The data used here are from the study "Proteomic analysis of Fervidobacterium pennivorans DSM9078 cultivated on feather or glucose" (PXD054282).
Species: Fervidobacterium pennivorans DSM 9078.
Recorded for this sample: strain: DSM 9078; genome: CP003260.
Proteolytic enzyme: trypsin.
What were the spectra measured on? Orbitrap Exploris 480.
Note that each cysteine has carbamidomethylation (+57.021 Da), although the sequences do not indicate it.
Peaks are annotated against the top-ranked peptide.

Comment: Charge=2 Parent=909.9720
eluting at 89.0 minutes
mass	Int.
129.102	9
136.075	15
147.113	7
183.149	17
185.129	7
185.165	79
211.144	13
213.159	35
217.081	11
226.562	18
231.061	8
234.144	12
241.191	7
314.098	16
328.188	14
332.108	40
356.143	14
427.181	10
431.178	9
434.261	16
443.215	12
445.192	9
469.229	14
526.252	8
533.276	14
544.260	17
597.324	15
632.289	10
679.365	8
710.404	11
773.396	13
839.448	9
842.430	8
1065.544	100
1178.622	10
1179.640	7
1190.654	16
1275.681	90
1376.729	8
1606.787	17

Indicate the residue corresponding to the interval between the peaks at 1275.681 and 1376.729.
Spacing 101.048 -> threonine (T), residue mass 101.048.

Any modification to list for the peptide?
None.

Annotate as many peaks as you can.
147.113: y1 +K, 234.144: y2 +S, 434.261: y4 +SL, 597.324: y5 +Y, 710.404: y6 +L, 839.448: y7 +E, 1065.544: y9 +PE, 533.276: y9(2+), 1178.622: y10 +L, 1275.681: y11 +P, 1376.729: y12 +T, 1606.787: y14 +DD, 213.159: b2 +LV, 328.188: b3 +D, 443.215: b4 +D, 544.260: b5 +T, 129.102: y1-18, 526.252: b5-18, 185.165: a2, 183.149: internal-PL-28, 211.144: internal-PL, 217.081: internal-DT, 231.061: internal-DD, 314.098: internal-DDT-18, 332.108: internal-DDT, 356.143: internal-PEE, 431.178: internal-VDDT, 469.229: internal-LPEE, 632.289: internal-PEELY, 679.365: internal-PLPEEL, 136.075: Imm-Y

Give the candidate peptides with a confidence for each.
- LVDDTPLPEELYSLSK, 99%